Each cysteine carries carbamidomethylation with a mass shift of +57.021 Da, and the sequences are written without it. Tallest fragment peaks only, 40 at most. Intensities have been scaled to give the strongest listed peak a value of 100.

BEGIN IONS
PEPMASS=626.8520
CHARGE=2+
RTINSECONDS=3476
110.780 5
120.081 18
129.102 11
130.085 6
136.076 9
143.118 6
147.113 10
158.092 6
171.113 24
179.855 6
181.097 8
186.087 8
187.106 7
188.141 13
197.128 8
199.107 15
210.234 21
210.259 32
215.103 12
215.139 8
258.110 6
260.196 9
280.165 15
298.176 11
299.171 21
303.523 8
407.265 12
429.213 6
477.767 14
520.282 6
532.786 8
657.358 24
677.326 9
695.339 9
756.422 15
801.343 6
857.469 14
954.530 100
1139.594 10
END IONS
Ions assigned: 954.530 y8 | 171.113 b2 | 657.358 y5 | 299.171 b3 | 120.081 immonium F | 756.422 y6 | 199.107 PT internal | 280.165 PTV-H2O internal | 857.469 y7 | 477.767 y8^2+ | 407.265 y3 | 298.176 PTV internal | 129.102 y1-H2O | 147.113 y1 | 1139.594 y10 | 695.339 PTVSYF internal | 260.196 y2 | 136.076 immonium Y | 532.786 y9-H2O^2+ | 181.097 PT-H2O internal | 186.087 GQ internal | 187.106 VS internal | 158.092 GQ-CO internal | 143.118 a2 | 130.085 y1-NH3
Candidates, best first: {"IGQPTVSYFLK": 0.99}
Modifications: none; Elemental formula: C60H93N13O16; Matched intensity: 73%; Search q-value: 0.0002; Protein match: Large ribosomal subunit protein uL11m (MRPL11, Q9Y3B7); Measured neutral mass: 1251.689 Da; Residues whose order the peaks leave open: S7-Y8

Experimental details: The material is from Homo sapiens. The digest was prepared with trypsin. MS instrument: LTQ Orbitrap | fragmentation: HCD.